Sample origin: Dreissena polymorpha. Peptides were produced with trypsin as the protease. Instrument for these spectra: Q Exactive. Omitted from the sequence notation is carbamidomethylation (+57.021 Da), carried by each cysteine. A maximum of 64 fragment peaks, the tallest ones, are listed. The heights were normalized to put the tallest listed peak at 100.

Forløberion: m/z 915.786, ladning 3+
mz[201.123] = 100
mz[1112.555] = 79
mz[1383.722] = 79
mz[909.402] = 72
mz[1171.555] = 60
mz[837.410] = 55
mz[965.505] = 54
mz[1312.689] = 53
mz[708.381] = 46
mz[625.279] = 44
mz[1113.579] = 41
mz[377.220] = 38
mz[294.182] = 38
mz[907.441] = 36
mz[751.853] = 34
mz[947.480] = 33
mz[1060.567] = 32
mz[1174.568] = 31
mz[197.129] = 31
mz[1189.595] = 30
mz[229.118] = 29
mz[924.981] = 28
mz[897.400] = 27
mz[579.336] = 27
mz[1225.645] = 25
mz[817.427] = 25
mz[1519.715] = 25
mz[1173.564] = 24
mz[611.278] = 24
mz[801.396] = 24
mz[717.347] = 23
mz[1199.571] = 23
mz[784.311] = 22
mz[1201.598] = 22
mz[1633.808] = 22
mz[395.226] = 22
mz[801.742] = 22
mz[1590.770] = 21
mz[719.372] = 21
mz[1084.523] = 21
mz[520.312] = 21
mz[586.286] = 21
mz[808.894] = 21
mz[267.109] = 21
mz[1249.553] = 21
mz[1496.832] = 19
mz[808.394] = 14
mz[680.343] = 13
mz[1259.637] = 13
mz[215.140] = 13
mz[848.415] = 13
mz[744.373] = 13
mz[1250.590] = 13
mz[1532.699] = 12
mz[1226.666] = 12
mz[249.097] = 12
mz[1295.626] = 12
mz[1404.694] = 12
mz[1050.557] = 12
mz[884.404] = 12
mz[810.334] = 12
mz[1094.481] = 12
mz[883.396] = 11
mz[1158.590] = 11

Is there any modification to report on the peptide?
Nope.

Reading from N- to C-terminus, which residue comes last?
Arginine (R)

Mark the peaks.
201.123  a_2
1112.555  y_8
1383.722  y_11
837.410  y_6
965.505  y_7
1312.689  y_10
708.381  y_5
625.279  b_11++
751.853  b_14-H2O++
947.480  y_7-H2O
229.118  b_2
924.981  y_15++
897.400  b_8
579.336  y_4
1225.645  y_9
817.427  y_13++
717.347  b_13++
784.311  b_7
1201.598  y_20++
1633.808  b_15
808.894  b_15-NH3++
267.109  int EH
1249.553  b_11
1496.832  y_12
808.394  b_15-H2O++
1250.590  y_21-NH3++
249.097  int EH-H2O
1094.481  b_10-H2O

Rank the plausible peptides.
{"DLDSSEHLSQHLASLFKEEQLYR": "99%"}

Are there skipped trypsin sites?
Uncut after K17; total 1.